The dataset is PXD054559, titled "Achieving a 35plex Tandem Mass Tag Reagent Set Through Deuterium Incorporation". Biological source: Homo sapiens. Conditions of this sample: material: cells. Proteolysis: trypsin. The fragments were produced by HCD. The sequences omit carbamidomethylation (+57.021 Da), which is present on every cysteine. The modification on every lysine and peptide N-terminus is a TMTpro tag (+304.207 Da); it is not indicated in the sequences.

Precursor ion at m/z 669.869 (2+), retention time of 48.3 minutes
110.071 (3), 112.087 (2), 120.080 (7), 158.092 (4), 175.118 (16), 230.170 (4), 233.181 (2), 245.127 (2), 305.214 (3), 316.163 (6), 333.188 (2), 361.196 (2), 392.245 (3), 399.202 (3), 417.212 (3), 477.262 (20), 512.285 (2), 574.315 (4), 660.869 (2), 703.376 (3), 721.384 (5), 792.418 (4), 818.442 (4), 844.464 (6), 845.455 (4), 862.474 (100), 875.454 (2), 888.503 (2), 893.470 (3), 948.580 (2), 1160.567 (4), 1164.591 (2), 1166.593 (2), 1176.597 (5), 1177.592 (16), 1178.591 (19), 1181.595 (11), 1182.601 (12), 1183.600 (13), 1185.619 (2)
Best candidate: GDPFATLSAR
Conf.: secure
Chemical formula: C53[13C]7H96N14[15N]2O18
Monoisotopic mass: 1337.7264 Da
Share of listed intensity explained: 64%
Bonds covered: 7 of 9
Protein's organism: Homo sapiens
Order not shown by the fragments: G1-D2, S8-A9
Marked peaks:
110.071 3 none
112.087 2 imm R-NH3
120.080 7 imm F
158.092 4 y1-NH3
175.118 16 y1
230.170 4 none
233.181 2 none
245.127 2 PF internal
305.214 3 intact tag
316.163 6 y3-NH3
333.188 2 y3
361.196 2 none
392.245 3 none
399.202 3 none
417.212 3 PFAT internal
477.262 20 b2
512.285 2 none
574.315 4 b3
660.869 2 precursor-H2O++
703.376 3 b4-H2O
721.384 5 b4
792.418 4 b5
818.442 4 none
844.464 6 y8-H2O
845.455 4 y8-NH3
862.474 100 y8
875.454 2 b6-H2O
888.503 2 none
893.470 3 b6
948.580 2 none
1160.567 4 none
1164.591 2 none
1166.593 2 none
1176.597 5 none
1177.592 16 none
1178.591 19 none
1181.595 11 none
1182.601 12 none
1183.600 13 none
1185.619 2 none